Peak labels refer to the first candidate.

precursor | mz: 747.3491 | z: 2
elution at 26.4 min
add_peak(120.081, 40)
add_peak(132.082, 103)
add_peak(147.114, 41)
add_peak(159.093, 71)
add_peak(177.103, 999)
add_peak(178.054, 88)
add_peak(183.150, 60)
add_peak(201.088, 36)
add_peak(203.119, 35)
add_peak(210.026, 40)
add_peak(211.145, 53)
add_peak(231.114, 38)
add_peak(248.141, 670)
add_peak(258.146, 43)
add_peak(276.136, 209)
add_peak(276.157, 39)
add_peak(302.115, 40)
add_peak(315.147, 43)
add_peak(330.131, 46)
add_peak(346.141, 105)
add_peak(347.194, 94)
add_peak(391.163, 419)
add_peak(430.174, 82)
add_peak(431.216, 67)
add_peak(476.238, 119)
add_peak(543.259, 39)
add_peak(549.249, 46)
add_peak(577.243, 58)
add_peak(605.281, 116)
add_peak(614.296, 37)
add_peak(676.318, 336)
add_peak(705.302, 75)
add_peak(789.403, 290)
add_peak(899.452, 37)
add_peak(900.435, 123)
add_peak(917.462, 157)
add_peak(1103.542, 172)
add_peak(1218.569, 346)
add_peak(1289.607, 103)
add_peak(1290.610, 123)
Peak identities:
147.114: y(1) +K
276.157: y(2) +E
347.194: y(3) +A
476.238: y(4) +E
605.281: y(5) +E
676.318: y(6) +A
789.403: y(7) +I
917.462: y(8) +Q
1103.542: y(9) +W
1218.569: y(10) +D
1289.607: y(11) +A
276.136: b(2) +[Carbamidomethyl]-FA
391.163: b(3) +D
577.243: b(4) +W
705.302: b(5) +Q
258.146: y(2)-H2O
899.452: y(8)-H2O
900.435: y(8)-NH3
177.103: a(1)
248.141: a(2)
549.249: a(4)
201.088: internal AE
302.115: internal DW
315.147: internal WQ
330.131: internal AEE
430.174: internal DWQ
543.259: internal DWQI
120.081: Imm-F
159.093: Imm-W
1290.610: y(11) 13C
What it could be:
* [Carbamidomethyl]-FADWQIAEEAEK	fairly high
Mods: carbamidomethylation on the N-terminus
Formula: C67H96N16O23
Calculated monoisotopic mass: 1492.6834 Da
Mass error: +0.1 ppm
Bonds covered: 11 of 11
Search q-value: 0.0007

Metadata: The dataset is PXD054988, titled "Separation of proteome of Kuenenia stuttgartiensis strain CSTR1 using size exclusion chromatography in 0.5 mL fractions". Species of origin: Candidatus Kuenenia stuttgartensis. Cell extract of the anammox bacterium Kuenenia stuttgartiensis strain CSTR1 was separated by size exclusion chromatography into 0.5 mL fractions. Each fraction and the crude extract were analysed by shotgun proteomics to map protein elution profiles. Sample details: run type: fraction series; strain: CSTR1; material: cell extract; extract: size exclusion fraction F4 (0.5 mL); fraction: F4. The proteins had been digested by trypsin. The peptide ions were fragmented by HCD; the mass spectrometer was Orbitrap Fusion.